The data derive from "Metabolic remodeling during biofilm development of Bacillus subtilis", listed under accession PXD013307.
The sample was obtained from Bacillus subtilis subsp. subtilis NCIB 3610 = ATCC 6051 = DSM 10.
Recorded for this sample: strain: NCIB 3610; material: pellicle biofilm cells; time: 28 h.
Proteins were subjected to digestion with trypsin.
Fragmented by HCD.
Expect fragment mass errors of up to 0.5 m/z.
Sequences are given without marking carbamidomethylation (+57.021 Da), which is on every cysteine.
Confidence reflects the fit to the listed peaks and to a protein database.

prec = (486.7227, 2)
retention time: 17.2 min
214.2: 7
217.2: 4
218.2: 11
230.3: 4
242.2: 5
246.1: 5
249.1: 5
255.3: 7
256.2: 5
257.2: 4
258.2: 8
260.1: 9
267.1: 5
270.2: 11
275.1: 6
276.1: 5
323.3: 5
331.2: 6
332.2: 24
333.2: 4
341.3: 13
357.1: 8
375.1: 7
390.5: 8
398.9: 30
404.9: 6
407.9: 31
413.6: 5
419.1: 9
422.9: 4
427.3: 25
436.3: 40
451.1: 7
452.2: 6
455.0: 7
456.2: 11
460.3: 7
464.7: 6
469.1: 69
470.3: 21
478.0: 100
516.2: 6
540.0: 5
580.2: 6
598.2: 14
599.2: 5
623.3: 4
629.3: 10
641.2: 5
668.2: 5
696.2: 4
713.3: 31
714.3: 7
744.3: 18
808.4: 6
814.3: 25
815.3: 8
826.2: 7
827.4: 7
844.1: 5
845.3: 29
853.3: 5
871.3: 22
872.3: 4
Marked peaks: 242.2 b3-18 | 258.2 y2-17 | 260.1 b3 | 275.1 y2 | 332.2 y3 | 357.1 b4-18 or y6^2+ | 375.1 b4 | 407.9 y7^2+ | 427.3 y8-18^2+ | 436.3 y8^2+ | 469.1 y4 | 470.3 y4 iso1 | 478.0 precursor-18^2+ | 580.2 y5-18 | 598.2 y5 | 599.2 y5 iso1 | 641.2 b6 | 696.2 y6-17 | 713.3 y6 | 714.3 y6 iso1 | 814.3 y7 | 815.3 y7 iso1 | 826.2 b8 | 853.3 y8-18 | 871.3 y8 | 872.3 y8 iso1
Hits:
- TGTDEHGQK	almost certain
Modified residues: none | Formula: C38H61N13O17 | Mass error: +0.0 ppm | Bonds covered: 8 of 8 | Protein match: Methionine--tRNA ligase (metG, P37465) | Organism: Bacillus subtilis | Observed mass: 971.431 Da | Stretches of unproven order: none